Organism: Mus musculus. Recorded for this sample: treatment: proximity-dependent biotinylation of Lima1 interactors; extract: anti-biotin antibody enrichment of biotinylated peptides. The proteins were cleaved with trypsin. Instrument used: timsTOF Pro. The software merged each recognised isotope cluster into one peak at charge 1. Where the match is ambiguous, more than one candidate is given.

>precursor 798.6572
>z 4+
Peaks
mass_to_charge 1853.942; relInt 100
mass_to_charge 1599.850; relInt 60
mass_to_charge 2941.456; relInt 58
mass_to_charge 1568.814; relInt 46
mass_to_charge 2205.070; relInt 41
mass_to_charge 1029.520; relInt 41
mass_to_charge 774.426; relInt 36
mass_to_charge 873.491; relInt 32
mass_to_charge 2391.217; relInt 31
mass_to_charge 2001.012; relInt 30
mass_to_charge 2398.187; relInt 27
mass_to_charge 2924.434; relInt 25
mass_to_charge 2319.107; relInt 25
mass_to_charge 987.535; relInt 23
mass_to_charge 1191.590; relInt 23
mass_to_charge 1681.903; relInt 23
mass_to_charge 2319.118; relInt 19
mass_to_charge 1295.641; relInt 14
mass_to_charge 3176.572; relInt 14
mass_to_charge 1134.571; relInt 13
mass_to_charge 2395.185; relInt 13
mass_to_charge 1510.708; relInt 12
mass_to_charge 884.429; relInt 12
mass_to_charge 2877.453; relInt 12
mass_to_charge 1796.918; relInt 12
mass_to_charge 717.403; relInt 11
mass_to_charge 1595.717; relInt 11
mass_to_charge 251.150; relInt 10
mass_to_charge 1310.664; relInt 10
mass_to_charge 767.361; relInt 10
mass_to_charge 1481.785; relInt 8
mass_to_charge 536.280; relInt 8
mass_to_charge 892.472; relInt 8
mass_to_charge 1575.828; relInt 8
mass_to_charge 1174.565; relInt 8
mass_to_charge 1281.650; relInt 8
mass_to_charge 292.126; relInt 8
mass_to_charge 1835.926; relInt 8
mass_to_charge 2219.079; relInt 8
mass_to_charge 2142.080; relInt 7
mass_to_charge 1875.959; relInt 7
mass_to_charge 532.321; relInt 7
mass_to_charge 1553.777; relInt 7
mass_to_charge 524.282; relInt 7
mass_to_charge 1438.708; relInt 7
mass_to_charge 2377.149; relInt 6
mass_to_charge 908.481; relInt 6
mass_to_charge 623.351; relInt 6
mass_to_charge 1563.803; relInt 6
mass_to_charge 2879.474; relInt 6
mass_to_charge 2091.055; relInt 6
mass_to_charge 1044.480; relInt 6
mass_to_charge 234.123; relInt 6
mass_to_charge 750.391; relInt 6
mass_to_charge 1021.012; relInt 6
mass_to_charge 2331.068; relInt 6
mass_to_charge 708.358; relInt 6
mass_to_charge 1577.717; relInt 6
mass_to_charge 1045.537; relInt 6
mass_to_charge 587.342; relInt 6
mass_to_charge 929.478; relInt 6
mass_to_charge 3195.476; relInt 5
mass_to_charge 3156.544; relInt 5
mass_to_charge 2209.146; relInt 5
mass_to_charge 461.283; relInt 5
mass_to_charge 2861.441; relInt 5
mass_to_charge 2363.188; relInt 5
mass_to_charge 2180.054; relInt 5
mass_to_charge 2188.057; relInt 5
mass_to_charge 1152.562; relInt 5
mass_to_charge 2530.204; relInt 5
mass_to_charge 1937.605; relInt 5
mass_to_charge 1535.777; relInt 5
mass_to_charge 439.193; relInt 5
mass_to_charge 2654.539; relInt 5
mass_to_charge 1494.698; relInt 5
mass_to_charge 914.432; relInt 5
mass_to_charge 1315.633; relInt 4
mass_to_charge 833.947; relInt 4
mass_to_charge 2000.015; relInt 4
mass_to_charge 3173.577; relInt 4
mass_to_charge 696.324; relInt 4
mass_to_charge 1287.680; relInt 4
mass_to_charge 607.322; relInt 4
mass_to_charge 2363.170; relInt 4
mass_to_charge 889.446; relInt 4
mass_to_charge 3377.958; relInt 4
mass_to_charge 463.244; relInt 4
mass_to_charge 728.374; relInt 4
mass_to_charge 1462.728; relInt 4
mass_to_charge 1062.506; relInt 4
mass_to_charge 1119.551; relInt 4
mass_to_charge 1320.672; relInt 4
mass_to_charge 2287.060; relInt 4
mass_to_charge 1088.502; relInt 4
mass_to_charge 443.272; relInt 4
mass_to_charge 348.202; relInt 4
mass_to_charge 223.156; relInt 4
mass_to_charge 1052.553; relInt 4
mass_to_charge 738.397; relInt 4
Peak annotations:
536.280	y5+
607.322	y6+ +A
708.358	y7+ +T
908.481	y9+ +LS
1045.537	y10+ +H
1481.785	y14+
1568.814	y15+ +S
1681.903	y16+ +I
1796.918	y17+ +D
1853.942	y18+ +G
2001.012	y19+ +F
1029.520	y20++ +G
2205.070	y21+ +M(ox)
2319.118	y22+ +N
2941.456	y29+
251.150	b2+ +IH
348.202	b3+ +P
461.283	b4+ +L
532.321	b5+ +A
717.403	b7+ +GQ
774.426	b8+ +G
873.491	b9+ +V
987.535	b10+ +N
1134.571	b11+ +M(ox)
1191.590	b12+ +G
1510.708	b15+ +FGD
1835.926	y18-H2O+
1021.012	y20-NH3++
2188.057	y21-NH3+
2877.453	y29-CH4SO+
2924.434	y29-NH3+
1462.728	y29-NH3++
443.272	b4-H2O+
1174.565	b12-NH3+
223.156	a2+
524.282	internal PLAGQG
Rank 1: IHPLAGQGVNM(ox)GFGDISSLVHHLSTAAFNGK - 99%
Modified residues: oxidation on M11
Chemical formula: C141H219N41O42S
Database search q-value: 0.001
From protein: Ubiquinone biosynthesis monooxygenase COQ6, mitochondrial (Coq6, Q8R1S0)
Residues: 379-409
Neutral mass: 3190.600 Da